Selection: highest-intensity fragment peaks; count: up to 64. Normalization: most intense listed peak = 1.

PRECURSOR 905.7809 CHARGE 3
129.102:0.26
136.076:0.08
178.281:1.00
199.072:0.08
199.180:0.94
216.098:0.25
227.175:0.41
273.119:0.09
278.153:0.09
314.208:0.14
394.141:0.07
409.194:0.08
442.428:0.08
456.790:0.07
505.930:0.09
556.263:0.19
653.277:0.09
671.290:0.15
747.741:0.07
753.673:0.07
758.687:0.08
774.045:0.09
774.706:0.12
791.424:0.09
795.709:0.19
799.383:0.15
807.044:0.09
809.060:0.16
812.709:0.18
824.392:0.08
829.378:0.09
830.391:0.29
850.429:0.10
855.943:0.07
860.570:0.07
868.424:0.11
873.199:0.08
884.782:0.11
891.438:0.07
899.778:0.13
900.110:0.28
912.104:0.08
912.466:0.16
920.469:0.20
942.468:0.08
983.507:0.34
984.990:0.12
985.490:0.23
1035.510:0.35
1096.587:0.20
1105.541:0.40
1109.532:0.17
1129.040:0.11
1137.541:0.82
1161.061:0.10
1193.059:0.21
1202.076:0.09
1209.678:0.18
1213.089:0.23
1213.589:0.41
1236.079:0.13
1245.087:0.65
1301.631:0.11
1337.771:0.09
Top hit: LLSQGM[Oxidation]TEEEEDKLLALKDFMMK (99%)
Modifications: oxidation on M6
Calculated monoisotopic mass: 2714.3217 Da
Mass error: -0.3 ppm
Share of listed intensity explained: 69%
Bonds covered: 19 of 22
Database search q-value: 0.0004
Species: Homo sapiens
Neutral mass: 2714.321 Da
Order not shown by the fragments: G5-M6, E11-D12, M22-K23
Peaks accounted for: y2 = 278.153, y3 = 409.194, y4 = 556.263, y5 = 671.290, y6 = 799.383, y7 = 912.466, y8 = 983.507, y9 = 1096.587, y10 = 1209.678, y11 = 1337.771, y13(2+) = 791.424, y14(2+) = 855.943, y15(2+) = 920.469, y16(2+) = 984.990, y17(2+) = 1035.510, y19(2+) = 1137.541, y21(2+) = 1245.087, y21(3+) = 830.391, y22(2+) = 1301.631, b2 = 227.175, b3 = 314.208, y1-H2O = 129.102, y5-H2O = 653.277, y19-CH4SO(2+) = 1105.541, y20-NH3(2+) = 1193.059, y21-CH4SO(2+) = 1213.089, y21-H2O(2+) = 1236.079, a2 = 199.180, precursor-H2O(3+) = 899.778, precursor-NH3(3+) = 900.110, internal SQ = 216.098, internal SQG = 273.119, internal DFM = 394.141, y16(2+) 13C = 985.490, y21-CH4SO(2+) 13C = 1213.589

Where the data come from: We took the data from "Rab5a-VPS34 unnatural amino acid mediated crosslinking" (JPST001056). Organism of origin: Homo sapiens. Sample details: material: SDS-PAGE gel band of crosslinked product (~126 kDa); treatment: crosslinking with Rab5a(Q79L)-GTP carrying BrCO6K at position 84; crosslinking partner: VPS34 complex II. For digestion, trypsin was used. Instrument of acquisition: Orbitrap Fusion Lumos.